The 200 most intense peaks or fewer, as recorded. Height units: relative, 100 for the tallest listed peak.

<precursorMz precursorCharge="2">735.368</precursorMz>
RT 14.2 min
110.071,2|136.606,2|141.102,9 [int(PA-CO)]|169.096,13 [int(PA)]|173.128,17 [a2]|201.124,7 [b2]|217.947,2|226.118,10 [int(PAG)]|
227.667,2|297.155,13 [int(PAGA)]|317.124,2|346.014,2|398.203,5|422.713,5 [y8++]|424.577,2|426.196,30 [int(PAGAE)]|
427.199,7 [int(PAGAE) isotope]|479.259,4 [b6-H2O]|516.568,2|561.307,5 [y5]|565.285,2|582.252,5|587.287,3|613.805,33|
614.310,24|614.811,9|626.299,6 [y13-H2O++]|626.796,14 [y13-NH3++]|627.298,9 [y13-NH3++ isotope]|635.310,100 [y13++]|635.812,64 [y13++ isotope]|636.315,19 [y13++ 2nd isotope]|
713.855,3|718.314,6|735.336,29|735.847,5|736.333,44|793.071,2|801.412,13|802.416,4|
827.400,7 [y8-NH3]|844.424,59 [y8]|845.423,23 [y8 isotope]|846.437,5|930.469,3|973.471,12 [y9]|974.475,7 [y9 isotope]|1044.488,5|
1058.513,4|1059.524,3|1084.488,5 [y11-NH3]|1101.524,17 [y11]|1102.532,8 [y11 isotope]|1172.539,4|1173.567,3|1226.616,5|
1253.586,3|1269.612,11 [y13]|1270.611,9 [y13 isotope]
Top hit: SIPAGAEPGEK(+43.01)GSAR [very low, 35%] / something else [moderate, 65%]

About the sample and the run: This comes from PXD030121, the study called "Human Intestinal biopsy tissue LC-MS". The specimen is from Homo sapiens. Digestion: trypsin. Instrument used: Orbitrap Exploris 480. Fragmentation used: HCD.